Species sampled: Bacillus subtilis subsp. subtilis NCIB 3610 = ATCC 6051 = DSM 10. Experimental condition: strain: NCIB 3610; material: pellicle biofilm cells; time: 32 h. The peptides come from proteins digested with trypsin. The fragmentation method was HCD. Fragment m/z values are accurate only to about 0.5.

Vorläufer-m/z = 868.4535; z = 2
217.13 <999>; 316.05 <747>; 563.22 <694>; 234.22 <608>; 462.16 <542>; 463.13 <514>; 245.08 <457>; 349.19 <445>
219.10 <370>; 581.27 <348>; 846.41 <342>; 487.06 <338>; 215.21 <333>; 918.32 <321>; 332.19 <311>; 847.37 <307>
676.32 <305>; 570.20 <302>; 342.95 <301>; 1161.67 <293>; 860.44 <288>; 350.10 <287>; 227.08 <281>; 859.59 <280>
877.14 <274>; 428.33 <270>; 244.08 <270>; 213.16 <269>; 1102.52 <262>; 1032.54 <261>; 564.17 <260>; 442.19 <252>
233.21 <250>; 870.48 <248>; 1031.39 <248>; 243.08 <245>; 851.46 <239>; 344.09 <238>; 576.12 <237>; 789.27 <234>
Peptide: MLAM[Oxidation]LENAGLITLDSK [fairly high]
PTMs: oxidation on M4 | Elemental formula: C74H130N18O25S2 | Calculated mass: 1734.8896 Da | Explained intensity: 50% | Bonds covered: 11 of 15 | Source protein: Methionine-binding lipoprotein MetQ (metQ, O32167) | Order not shown by the fragments: M1-L2, M4-L5, N7-A8, S15-K16
Peak assignments: 217.13 a2, 227.08 b2-H2O, 234.22 y2, 245.08 b2, 316.05 b3, 349.19 y3, 462.16 y4, 563.22 y5, 564.17 y5 M+1, 576.12 b5, 581.27 y11 2+, 676.32 y6, 789.27 y7, 846.41 y8, 859.59 precursor-H2O 2+, 1031.39 y10